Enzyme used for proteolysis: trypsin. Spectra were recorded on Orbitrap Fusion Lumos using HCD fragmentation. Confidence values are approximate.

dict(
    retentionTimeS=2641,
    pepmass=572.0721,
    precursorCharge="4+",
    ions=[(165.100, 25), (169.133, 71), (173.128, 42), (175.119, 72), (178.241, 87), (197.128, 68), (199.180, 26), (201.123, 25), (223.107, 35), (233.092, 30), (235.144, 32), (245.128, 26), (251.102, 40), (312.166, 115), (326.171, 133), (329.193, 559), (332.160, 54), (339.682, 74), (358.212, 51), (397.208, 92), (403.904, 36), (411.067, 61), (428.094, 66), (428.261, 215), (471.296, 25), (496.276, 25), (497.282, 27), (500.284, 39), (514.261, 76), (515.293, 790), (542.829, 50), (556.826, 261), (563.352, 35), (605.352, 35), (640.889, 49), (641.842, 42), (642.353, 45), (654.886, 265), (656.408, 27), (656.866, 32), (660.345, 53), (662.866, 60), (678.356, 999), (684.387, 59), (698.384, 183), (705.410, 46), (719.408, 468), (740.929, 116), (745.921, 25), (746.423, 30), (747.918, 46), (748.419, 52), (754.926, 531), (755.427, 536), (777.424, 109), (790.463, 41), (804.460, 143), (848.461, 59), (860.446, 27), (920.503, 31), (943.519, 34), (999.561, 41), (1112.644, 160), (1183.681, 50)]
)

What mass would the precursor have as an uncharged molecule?
The neutral mass is 2284.259 Da, from (m/z − 1.00728) × 4.

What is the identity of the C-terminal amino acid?
Arginine (R).

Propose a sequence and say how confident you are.
1. RDLEKPFLLPVEAVYSVPGR, 0.99

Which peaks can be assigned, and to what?
- 165.100: y3++
- 169.133: int(PV-CO)
- 175.119: y1+
- 197.128: int(PV)
- 223.107: int(YS-CO)
- 233.092: int(YS-H2O)
- 245.128: int(PF)
- 251.102: int(YS)
- 312.166: y3-NH3+
- 326.171: int(PVE)
- 329.193: y3+
- 339.682: y6++
- 358.212: int(PFL)
- 397.208: int(PVEA)
- 403.904: b10+++
- 428.261: y4+
- 471.296: int(PFLL)
- 496.276: int(PVEAV)
- 497.282: y5-H2O+
- 500.284: b8++
- 514.261: b4+
- 515.293: y5+
- 556.826: b9++
- 605.352: b10++
- 642.353: b5+
- 654.886: b11++
- 660.345: y6-H2O+
- 678.356: y6+
- 719.408: b12++
- 745.921: b13-H2O++
- 746.423: b13-H2O++ isotope
- 754.926: b13++
- 755.427: b13++ isotope
- 777.424: y7+
- 804.460: b14++
- 848.461: y8+
- 920.503: b16-H2O++
- 999.561: b8+
- 1112.644: b9+